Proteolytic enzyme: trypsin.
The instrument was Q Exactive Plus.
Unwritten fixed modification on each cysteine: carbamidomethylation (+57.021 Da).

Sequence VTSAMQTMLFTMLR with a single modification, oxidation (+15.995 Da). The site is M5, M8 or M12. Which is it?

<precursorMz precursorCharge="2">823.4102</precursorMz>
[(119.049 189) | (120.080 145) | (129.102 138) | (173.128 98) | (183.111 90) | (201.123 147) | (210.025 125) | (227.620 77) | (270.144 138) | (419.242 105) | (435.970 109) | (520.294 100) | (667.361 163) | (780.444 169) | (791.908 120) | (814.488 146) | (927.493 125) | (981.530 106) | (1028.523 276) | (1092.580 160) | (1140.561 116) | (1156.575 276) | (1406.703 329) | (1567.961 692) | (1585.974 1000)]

Localization to M8 is in line with y7+ at 927.493, y8+ at 1028.523 and y9+ at 1156.575; localization to M5 is not. Judged by y3+ at 419.242, y5+ at 667.361 and y6+ at 780.444, the fit is to M8 and not to M12. VTSAMQTM[Oxidation]LFTMLR, modified at M8.

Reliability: 99%
Peak labels:
- imm. F, 120.080
- a2+, 173.128
- b2-H2O+, 183.111
- b2+, 201.123
- b3-H2O+, 270.144
- y3+, 419.242
- y4+, 520.294
- y5+, 667.361
- y6+, 780.444
- y7+, 927.493
- y8+, 1028.523
- y9-CH4SO+, 1092.580
- y9+, 1156.575